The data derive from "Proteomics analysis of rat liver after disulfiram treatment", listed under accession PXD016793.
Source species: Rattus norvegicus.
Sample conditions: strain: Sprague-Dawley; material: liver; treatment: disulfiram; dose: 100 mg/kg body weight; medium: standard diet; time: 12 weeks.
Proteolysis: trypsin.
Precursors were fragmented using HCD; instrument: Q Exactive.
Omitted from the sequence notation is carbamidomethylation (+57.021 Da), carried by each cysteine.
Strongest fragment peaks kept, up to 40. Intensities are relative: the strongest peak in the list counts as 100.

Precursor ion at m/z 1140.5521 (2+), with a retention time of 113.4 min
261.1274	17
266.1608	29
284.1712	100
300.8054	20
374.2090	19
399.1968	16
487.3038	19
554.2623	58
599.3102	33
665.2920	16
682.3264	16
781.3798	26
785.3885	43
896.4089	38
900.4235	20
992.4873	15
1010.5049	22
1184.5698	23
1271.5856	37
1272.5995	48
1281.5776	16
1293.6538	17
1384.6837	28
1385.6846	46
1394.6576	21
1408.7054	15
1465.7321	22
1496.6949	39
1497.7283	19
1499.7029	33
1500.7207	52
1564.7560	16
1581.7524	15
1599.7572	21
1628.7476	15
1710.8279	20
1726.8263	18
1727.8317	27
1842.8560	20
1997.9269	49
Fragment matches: 284.1712 (y2) | 399.1968 (y3) | 599.3102 (y5) | 785.3885 (y6) | 900.4235 (y7) | 1184.5698 (y10) | 1271.5856 (y11) | 1384.6837 (y12) | 1499.7029 (y13) | 1726.8263 (y15) | 554.2623 (b4) | 682.3264 (b5) | 781.3798 (b6) | 896.4089 (b7) | 266.1608 (y2-H2O) | 1581.7524 (y14-NH3) | 665.2920 (b5-NH3) | 992.4873 (b8-NH3) | 1272.5995 (y11 iso1) | 1385.6846 (y12 iso1) | 1727.8317 (y15 iso1)
Possible peptides:
1. KYFDQVDISNGLDWSLDHK: near certain, 99%
Monoisotopic mass: 2279.0859 Da; Precursor mass error: +1.7 ppm; Cleavages seen: 11 of 18; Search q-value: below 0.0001; Protein: Regucalcin (Rgn, Q03336); Position in protein: 145-163; Protein's organism: Rattus norvegicus; Measured neutral mass: 2279.090 Da; Residues whose order the peaks leave open: K1-D4, N10-L12, S15-L16, H18-K19